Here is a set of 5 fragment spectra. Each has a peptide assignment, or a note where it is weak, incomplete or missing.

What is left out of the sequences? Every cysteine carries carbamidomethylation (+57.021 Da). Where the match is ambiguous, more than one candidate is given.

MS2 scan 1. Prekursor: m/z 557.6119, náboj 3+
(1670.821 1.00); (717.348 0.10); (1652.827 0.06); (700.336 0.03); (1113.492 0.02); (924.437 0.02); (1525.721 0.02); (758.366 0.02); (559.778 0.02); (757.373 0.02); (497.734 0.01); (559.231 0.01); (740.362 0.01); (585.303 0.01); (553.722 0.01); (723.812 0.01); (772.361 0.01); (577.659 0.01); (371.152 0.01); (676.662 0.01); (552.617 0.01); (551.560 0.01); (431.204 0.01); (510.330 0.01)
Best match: RLAEDDK(+86.04)DGVMAHK (35%)
Fragment annotation: {"p": 1670.821, "b6": 700.336, "y7": 757.373, "b5": 585.303}

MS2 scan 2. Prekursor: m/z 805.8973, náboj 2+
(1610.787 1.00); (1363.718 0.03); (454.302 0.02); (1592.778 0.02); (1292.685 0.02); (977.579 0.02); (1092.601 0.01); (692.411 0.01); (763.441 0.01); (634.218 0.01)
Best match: SCAAEDK(+86.04)ATHPLPK (40%)
Fragment annotation: {"p": 1610.787, "y12": 1363.718, "y4": 454.302, "y11": 1292.685, "y8": 977.579, "y9": 1092.601, "y6": 692.411, "y7": 763.441, "b6": 634.218}

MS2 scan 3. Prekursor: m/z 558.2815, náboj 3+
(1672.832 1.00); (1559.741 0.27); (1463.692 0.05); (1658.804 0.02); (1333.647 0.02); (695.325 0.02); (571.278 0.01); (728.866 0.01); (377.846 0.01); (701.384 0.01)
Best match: IPEFK(+86.04)WSQMHQR (40%)
Fragment annotation: {"p": 1672.832, "y11": 1559.741, "y9": 1333.647, "y4": 571.278, "b5": 701.384}

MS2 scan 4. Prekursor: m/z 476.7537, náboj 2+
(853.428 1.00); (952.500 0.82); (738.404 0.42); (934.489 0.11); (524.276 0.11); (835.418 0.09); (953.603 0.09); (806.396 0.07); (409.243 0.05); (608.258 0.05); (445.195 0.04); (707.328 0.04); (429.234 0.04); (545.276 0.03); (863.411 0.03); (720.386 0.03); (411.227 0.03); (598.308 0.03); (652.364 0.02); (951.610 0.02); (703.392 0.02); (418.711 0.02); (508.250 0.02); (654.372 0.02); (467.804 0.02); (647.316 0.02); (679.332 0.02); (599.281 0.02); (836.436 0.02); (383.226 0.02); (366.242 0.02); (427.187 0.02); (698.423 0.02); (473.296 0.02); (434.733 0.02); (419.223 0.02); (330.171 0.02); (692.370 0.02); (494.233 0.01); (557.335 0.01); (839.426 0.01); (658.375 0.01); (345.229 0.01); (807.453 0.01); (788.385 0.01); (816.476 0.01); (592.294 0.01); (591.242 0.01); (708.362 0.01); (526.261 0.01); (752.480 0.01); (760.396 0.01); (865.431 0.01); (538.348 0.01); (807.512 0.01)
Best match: VDK(+86.04)DYVK (90%)
PTMs: hydroxyisobutyrylation on K3 | Mass error: +1.6 ppm | Backbone bonds with an ion: 6 of 6 | Source protein: Sphingosine-1-phosphate lyase 1 (Sgpl1, Q8R0X7) | Organism: Mus musculus | Order taken from the database: none
Fragment annotation: {"y6": 853.428, "p": 952.500, "y5": 738.404, "y4": 524.276, "y6-18": 835.418, "b6": 806.396, "y3": 409.243, "internal DK(+86.04)DY": 608.258, "internal DK(+86.04)D": 445.195, "b5": 707.328, "b3": 429.234, "y5-18": 720.386, "b3-18": 411.227, "y6-17^2+": 418.711, "a5": 679.332, "b6-18": 788.385}

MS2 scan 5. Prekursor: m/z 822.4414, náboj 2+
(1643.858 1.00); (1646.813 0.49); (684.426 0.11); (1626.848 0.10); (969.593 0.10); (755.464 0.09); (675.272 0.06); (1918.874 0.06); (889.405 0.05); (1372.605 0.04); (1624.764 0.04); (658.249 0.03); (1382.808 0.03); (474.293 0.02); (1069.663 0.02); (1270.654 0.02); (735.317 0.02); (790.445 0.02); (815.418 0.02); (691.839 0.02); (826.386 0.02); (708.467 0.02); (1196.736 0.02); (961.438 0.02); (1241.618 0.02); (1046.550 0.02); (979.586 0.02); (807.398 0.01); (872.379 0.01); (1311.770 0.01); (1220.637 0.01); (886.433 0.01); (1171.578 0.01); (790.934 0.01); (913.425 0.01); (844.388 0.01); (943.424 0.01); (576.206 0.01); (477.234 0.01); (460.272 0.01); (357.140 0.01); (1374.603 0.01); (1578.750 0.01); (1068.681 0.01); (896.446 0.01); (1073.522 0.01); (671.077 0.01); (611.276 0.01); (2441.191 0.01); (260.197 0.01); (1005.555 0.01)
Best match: DM(+15.99)ANQVK(+86.04)APLVLKD (40%)
Fragment annotation: {"p": 1643.858, "y6": 684.426, "y8": 969.593, "y7": 755.464, "b6": 675.272, "b7": 889.405, "b6-17": 658.249, "y4": 474.293, "y10": 1196.736, "b7-17": 872.379, "b8-17": 943.424, "b5": 576.206, "b8-64": 896.446, "b6-64": 611.276}

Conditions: The biological source of the sample is Mus musculus. The protease here was trypsin. The mass spectrometer was timsTOF Pro. Processing: isotope clusters collapsed and converted to charge 1; other peaks left as measured.